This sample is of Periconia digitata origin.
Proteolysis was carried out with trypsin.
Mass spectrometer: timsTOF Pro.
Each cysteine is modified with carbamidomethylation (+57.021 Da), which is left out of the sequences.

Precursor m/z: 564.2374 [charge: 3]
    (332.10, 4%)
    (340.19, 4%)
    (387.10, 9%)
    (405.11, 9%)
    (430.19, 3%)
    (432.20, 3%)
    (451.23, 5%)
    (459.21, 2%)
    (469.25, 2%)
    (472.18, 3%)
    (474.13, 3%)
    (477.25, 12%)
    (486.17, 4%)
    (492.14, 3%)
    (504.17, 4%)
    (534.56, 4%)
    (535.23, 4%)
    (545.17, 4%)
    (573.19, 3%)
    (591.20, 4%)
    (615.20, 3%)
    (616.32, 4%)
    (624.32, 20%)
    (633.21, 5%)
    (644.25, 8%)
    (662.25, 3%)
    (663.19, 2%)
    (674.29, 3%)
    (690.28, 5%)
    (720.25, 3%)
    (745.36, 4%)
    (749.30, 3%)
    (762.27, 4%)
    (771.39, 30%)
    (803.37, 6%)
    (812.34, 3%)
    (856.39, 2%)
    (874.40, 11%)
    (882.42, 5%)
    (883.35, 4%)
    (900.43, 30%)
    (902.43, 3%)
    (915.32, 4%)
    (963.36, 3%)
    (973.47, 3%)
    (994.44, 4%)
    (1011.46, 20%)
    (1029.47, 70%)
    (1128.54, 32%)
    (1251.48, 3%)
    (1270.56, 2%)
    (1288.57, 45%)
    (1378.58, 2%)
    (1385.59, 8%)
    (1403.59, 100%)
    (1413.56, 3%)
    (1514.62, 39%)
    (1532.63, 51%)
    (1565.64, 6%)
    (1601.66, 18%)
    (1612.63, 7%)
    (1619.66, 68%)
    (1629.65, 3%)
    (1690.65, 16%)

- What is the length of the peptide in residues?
  It has 14 residues.

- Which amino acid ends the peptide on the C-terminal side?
  H (histidine).

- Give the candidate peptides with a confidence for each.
  ASEDCVEEFFHLAH (99%)

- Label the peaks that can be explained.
  340.19 (y3), 477.25 (y4), 624.32 (y5), 771.39 (y6), 900.43 (y7), 1029.47 (y8), 1128.54 (y9), 1288.57 (y10), 1403.59 (y11), 1532.63 (y12), 1619.66 (y13), 882.42 (y7-H2O), 1011.46 (y8-H2O), 1270.56 (y10-H2O), 1385.59 (y11-H2O), 1514.62 (y12-H2O), 1601.66 (y13-H2O), 387.10 (int. EDC-H2O), 405.11 (int. EDC), 432.20 (int. FFH), 469.25 (int. FHLA), 492.14 (int. SEDC), 504.17 (int. EDCV)

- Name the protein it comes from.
  Cytochrome b-c1 complex subunit 6, mitochondrial (PDIGIT_LOCUS3553, A0A9W4U6W7), residues 124 to 137.

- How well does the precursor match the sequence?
  By calculation the m/z is 564.2437, which means an error of -11.2 ppm.